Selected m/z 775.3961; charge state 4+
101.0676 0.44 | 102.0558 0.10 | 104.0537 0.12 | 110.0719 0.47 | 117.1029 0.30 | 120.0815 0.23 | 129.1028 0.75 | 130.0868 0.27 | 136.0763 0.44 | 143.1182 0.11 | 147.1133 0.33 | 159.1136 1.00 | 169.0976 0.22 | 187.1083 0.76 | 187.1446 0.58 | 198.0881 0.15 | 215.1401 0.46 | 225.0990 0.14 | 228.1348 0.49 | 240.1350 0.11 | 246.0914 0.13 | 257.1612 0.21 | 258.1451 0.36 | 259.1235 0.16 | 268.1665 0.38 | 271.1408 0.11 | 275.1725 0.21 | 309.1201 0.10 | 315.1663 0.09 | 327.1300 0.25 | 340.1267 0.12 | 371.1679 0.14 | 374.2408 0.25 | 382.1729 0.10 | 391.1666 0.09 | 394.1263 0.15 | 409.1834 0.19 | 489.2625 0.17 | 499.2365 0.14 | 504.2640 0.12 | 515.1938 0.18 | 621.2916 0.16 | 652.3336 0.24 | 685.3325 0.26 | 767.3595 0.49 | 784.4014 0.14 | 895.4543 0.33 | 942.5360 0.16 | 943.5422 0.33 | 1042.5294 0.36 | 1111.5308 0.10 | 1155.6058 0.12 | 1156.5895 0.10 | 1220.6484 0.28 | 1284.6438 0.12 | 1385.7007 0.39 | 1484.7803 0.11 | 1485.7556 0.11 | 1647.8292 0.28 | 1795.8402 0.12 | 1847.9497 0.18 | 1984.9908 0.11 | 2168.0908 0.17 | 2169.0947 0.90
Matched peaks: y1 at 147.1133, y2 at 275.1725, y3 at 374.2408, y5 at 652.3336, y6 at 767.3595, y7 at 895.4543, y8 at 1042.5294, y9 at 1155.6058, y10 at 1284.6438, y11 at 1385.7007, y12 at 1484.7803, y13 at 1647.8292, y15 at 1847.9497, y16 at 1984.9908, y18 at 2169.0947, b2 at 187.1083, y1-18 at 129.1028, y1-17 at 130.0868, y2-18 at 257.1612, y2-17 at 258.1451, b2-18 at 169.0976, b3-18 at 268.1665, a2 at 159.1136, internal SH at 225.0990, internal VQ at 228.1348, internal GMG at 246.0914, internal SVQ at 315.1663, internal DYD at 394.1263, internal PSHS at 409.1834, internal PSHSIY at 685.3325, E immonium at 102.0558, M immonium at 104.0537, H immonium at 110.0719, F immonium at 120.0815, Y immonium at 136.0763
Putative peptide: VSVQGTGMGLPSHSIYVTELFKDYDVQK, 99%
Modifications: none; Theoretical neutral mass: 3097.5430 Da; Share of listed intensity explained: 67%; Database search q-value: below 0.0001; Protein: Uridine phosphorylase (deoD, A0A0B7GV64); Position in protein: 57-84; Measured neutral mass: 3097.555 Da

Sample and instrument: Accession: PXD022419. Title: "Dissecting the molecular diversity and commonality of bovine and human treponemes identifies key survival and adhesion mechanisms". Cleavage enzyme: trypsin. Run on Q Exactive.